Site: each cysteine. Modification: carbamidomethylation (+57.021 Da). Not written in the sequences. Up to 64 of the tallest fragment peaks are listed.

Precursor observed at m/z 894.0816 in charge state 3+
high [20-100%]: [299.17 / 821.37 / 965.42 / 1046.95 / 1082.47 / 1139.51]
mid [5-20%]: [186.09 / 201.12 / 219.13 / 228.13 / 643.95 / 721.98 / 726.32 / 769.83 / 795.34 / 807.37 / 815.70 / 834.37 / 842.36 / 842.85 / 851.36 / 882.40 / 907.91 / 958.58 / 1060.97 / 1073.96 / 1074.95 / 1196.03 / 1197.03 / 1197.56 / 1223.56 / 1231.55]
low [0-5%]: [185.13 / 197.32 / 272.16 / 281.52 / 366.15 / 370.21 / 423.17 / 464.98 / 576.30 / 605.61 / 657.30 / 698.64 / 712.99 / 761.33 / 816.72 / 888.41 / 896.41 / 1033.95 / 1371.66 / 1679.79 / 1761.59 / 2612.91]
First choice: (carb)-ANHGLSGDARDEANSYLDYAINALS
Est. probability: 40%
Could also be: something unlisted [60%]
Ions assigned: {"965.42": "b18²⁺", "1082.47": "b20²⁺", "1046.95": "b19²⁺", "299.17": "internal AIN", "907.91": "b17²⁺", "851.36": "b16²⁺", "795.34": "b8", "1231.55": "b23²⁺", "842.85": "b16-NH3²⁺", "219.13": "y2", "1073.96": "b20-NH3²⁺", "769.83": "b15²⁺", "726.32": "b14²⁺", "842.36": "b16-H2O²⁺", "186.09": "internal AN", "1196.03": "b22²⁺", "201.12": "y2-H2O", "228.13": "internal IN", "185.13": "internal AI", "888.41": "p-NH3³⁺", "370.21": "internal AINA", "366.15": "b3", "423.17": "b4", "272.16": "y3-H2O"}

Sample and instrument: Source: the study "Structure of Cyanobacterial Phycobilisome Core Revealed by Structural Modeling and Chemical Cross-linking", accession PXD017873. Biological source: Synechocystis sp. PCC 6803 substr. GT-S. Conditions of this sample: treatment: BS3 chemical cross-linking. The protease here was trypsin. The mass spectrometer used for acquisition was Q Exactive HF.